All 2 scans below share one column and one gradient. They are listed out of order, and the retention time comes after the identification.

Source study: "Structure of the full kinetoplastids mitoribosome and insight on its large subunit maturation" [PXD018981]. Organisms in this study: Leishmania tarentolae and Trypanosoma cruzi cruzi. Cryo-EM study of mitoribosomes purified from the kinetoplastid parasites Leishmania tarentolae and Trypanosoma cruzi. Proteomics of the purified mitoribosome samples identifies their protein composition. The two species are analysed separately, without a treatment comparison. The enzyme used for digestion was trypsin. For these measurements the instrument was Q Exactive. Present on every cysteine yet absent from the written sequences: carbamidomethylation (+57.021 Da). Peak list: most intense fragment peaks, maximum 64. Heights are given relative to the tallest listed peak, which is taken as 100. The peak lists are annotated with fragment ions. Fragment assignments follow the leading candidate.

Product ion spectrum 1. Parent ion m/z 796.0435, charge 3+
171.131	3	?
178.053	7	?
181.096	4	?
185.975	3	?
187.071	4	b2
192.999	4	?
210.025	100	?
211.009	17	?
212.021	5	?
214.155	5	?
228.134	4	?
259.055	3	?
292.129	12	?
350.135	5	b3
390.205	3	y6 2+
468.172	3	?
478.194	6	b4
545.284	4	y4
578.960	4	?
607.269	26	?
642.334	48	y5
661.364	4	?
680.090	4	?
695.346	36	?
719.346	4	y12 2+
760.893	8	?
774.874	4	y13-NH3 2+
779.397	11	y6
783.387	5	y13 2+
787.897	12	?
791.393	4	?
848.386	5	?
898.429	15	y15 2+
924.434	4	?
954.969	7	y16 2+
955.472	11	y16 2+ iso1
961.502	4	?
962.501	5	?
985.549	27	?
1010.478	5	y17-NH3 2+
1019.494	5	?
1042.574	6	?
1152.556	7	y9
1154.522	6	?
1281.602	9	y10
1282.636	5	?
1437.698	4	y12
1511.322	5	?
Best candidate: N[+0.9840]AYQITEQGVEELMHPPSWR
P(correct): 95%
Retention time: 138.0 min

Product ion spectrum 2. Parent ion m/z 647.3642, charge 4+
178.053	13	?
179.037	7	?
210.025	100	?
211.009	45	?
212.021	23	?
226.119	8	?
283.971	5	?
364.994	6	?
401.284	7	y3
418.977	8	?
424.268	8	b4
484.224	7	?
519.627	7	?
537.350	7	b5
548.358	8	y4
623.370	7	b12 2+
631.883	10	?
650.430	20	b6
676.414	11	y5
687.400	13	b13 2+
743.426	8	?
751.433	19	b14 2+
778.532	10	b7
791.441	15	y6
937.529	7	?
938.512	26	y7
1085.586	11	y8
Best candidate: RVPALLKPQQGGQQFFN[+0.9840]QFLIR
P(correct): 98%
Retention time: 132.7 min